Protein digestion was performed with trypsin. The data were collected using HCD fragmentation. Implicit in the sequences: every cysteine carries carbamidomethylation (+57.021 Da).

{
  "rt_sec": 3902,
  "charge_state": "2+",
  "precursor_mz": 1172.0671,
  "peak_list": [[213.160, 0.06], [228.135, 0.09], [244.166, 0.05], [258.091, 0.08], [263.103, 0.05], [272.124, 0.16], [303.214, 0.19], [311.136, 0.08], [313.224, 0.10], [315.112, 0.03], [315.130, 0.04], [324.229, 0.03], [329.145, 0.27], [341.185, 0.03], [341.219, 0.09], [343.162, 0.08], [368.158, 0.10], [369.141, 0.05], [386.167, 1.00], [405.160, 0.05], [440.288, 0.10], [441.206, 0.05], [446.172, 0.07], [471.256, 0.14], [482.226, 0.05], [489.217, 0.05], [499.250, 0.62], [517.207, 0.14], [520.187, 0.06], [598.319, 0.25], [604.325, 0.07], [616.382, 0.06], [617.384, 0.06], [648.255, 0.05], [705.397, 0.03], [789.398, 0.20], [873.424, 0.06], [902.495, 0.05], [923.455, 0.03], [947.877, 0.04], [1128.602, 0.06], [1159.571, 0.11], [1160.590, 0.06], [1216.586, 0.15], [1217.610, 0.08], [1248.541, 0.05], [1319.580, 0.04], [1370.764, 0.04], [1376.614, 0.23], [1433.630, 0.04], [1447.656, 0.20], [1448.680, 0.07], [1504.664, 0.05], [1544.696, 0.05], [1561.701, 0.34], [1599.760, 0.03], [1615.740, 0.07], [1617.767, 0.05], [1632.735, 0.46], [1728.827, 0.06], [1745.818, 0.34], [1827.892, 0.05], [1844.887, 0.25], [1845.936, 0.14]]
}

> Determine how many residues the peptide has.
Length: 21 residues.

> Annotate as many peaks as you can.
303.214 = y(2), 604.325 = y(4), 789.398 = y(6), 1159.571 = y(9), 1216.586 = y(10), 1376.614 = y(11), 1447.656 = y(12), 1561.701 = y(13), 1632.735 = y(14), 1745.818 = y(15), 1844.887 = y(16), 272.124 = b(2), 329.145 = b(3), 386.167 = b(4), 499.250 = b(5), 598.319 = b(6), 311.136 = b(3)-18, 368.158 = b(4)-18, 471.256 = a(5), 213.160 = internal IV, 228.135 = internal LGG, 258.091 = internal PC, 315.112 = internal CGP, 341.219 = internal LGGI

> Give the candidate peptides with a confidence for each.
{"[+43.0058]-DLGGIVLANACGPCIGQWDRK": "99%"}